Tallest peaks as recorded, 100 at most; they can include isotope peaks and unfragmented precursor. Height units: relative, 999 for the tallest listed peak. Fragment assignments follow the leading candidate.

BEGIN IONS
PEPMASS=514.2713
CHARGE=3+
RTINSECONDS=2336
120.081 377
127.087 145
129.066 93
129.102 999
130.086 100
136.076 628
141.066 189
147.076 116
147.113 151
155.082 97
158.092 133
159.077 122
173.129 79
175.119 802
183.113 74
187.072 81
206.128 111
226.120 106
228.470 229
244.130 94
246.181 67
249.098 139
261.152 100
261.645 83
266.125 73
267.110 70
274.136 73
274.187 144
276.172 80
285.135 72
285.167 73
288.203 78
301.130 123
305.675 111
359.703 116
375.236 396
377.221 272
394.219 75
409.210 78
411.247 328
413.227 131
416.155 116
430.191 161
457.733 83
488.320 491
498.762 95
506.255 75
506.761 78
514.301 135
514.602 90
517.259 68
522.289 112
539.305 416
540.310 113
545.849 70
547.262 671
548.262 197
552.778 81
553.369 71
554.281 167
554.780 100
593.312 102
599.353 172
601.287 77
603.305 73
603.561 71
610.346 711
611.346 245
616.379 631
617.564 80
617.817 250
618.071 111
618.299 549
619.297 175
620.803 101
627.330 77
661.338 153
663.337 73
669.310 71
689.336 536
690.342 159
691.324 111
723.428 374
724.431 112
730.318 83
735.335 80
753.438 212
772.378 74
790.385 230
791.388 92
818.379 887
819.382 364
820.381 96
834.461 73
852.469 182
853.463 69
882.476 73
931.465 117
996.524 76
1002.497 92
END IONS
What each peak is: 175.119 is y1 +R | 274.187 is y2 +V | 411.247 is y3 +H | 206.128 is y3^2 | 539.305 is y4 +Q | 610.346 is y5 +A | 305.675 is y5^2 | 723.428 is y6 +L | 852.469 is y7 +E | 547.262 is b4 | 274.136 is b4^2 | 618.299 is b5 +A | 689.336 is b6 +A | 818.379 is b7 +E | 931.465 is b8 +L | 1002.497 is b9 +A | 158.092 is y1-NH3 | 394.219 is y3-NH3 | 261.645 is y4-NH3^2 | 593.312 is y5-NH3 | 834.461 is y7-H2O | 661.338 is a6 | 790.385 is a7 | 159.077 is internal DA-CO | 187.072 is internal DA | 266.125 is internal QH | 120.081 is imm. F | 540.310 is y4 M+1 | 548.262 is b4 M+1 | 611.346 is y5 M+1 | 619.297 is b5 M+1 | 690.342 is b6 M+1 | 724.431 is y6 M+1 | 791.388 is a7 M+1 | 819.382 is b7 M+1 | 820.381 is b7 M+2
Proposed peptide: RFQDAAELAQHVR, probability 99%
Calculated mass: 1539.7906 Da; Share of listed intensity explained: 49%; Cleavages seen: 9 of 12; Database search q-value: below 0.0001; Protein match: Zinc finger protein 580 (ZNF580, Q9UK33); Residues: 158-170; Species: Homo sapiens; Order taken from the database: R1-D4

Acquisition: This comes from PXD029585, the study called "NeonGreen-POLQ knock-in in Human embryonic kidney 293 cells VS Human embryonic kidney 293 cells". organism=Homo sapiens. Nuclear extracts (5 mg) immunoprecipitated with mNeonGreen-Trap magnetic agarose beads, on-bead trypsin/LysC digestion, C18 StageTip desalting; label-free nanoLC-MS/MS on Orbitrap Exploris 480. Conditions of this sample: strain: HEK-293T; material: nuclear extract; extract: mNeonGreen-Trap immunoprecipitation. The protease here was trypsin. MS/MS on Orbitrap Exploris 480, fragmentation by HCD.